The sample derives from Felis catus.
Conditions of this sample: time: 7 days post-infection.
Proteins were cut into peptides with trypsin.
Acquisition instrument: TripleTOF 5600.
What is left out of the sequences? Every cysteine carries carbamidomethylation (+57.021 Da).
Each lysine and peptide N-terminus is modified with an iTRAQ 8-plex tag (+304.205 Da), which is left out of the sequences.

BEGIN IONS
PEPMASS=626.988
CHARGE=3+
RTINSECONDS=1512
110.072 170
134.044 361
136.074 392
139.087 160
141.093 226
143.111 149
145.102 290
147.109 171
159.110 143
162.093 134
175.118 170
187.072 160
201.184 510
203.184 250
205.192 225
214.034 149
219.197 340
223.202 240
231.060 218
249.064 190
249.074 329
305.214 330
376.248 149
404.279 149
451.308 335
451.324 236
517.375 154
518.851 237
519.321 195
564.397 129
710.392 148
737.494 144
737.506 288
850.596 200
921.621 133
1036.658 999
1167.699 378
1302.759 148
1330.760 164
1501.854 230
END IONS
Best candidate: KLADMYGGGEDD, probability 60%; or KLADMYGGGQDD selected as M+1, probability 30%
The evidence is split between these peptides.
Neutral mass: 1877.942 Da
Identified fragments (top candidate): y1+ (134.044), y2+ (249.074), b1+ (737.506), b2+ (850.596), b4+ (1036.658), b5+ (1167.699), b6+ (1330.760), y2-H2O+ (231.060), a6+ (1302.759), Y immonium (136.074), intact tag (305.214)